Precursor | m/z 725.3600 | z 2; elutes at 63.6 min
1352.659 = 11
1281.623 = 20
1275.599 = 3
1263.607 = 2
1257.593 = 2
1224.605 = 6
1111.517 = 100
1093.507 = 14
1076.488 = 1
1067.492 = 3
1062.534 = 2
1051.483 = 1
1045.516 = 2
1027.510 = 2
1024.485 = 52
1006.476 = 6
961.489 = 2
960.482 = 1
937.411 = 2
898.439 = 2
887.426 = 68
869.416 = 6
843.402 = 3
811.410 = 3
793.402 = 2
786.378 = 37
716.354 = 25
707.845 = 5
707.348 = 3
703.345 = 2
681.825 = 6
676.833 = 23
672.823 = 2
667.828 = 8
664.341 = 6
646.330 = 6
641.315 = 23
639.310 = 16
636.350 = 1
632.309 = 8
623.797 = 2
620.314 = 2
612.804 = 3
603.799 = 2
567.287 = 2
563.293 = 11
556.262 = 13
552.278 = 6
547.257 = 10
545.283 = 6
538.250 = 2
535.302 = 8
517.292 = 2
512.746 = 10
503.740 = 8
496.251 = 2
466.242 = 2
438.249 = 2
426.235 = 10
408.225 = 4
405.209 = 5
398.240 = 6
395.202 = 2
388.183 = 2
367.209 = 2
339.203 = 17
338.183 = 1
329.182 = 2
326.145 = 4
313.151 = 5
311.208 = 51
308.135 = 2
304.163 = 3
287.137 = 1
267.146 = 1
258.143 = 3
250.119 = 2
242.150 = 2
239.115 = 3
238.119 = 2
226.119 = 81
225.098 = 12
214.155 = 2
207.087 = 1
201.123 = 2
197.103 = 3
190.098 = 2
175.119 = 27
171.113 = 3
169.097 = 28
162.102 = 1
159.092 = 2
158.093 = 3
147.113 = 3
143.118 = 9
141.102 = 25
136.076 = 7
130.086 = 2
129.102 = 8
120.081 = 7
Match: PAGISHTFSFTER (99%)
Mods: none | Molecular formula: C65H96N18O20 | Calculated monoisotopic mass: 1448.7048 Da | Explained intensity: 91% | Protein: Fucose binding lectin (B5AXH0) | Position in protein: 125-137 | Protein's organism: Dicentrarchus labrax | Precursor neutral mass: 1448.705 Da | Cleavage: one end was not made by the enzyme | Residues the ladder does not order: none
Peak labels: 1111.517 is y9, 226.119 is b3, 887.426 is y7, 1024.485 is y8, 311.208 is a4, 786.378 is y6, 169.097 is b2, 175.119 is y1, 141.102 is a2, 716.354 is prec-H2O^2+, 676.833 is y12^2+, 641.315 is y11^2+, 1281.623 is y11, 339.203 is b4, 639.310 is y5, 1093.507 is y9-H2O, 556.262 is y9^2+, 225.098 is internal-SH, 1352.659 is y12, 563.293 is b6, 547.257 is y9-H2O^2+, 512.746 is y8^2+, 426.235 is b5, 143.118 is internal-GI-CO, 632.309 is y11-H2O^2+, 667.828 is y12-H2O^2+, 503.740 is y8-H2O^2+, 535.302 is a6, 120.081 is Imm-F, 1224.605 is y10, 552.278 is y4, 545.283 is b6-H2O, 398.240 is a5, 646.330 is b7-H2O, 869.416 is y7-H2O, 1006.476 is y8-H2O, 664.341 is b7, 405.209 is y3, 408.225 is b5-H2O, 326.145 is internal-SHT, 612.804 is y10^2+, 258.143 is internal-GIS, 197.103 is internal-SH-CO, 304.163 is y2, 811.410 is b8, 239.115 is internal-HT, 171.113 is internal-GI, 1275.599 is b12, 158.093 is y1-NH3, 201.123 is internal-IS, 898.439 is b9, 329.182 is internal-AGIS, 388.183 is y3-NH3, 1045.516 is b10, 1263.607 is y11-H2O, 793.402 is b8-H2O, 242.150 is internal-AGI, 395.202 is internal-GISH, 308.135 is internal-SHT-H2O, 603.799 is y10-H2O^2+, 1257.593 is b12-H2O, 287.137 is y2-NH3, 338.183 is internal-ISH, 207.087 is internal-SH-H2O, 636.350 is a7

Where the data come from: Species of origin: Dicentrarchus labrax. The sample: material: blood serum. Protein cleavage by trypsin. The measurements were made on Orbitrap Exploris 480.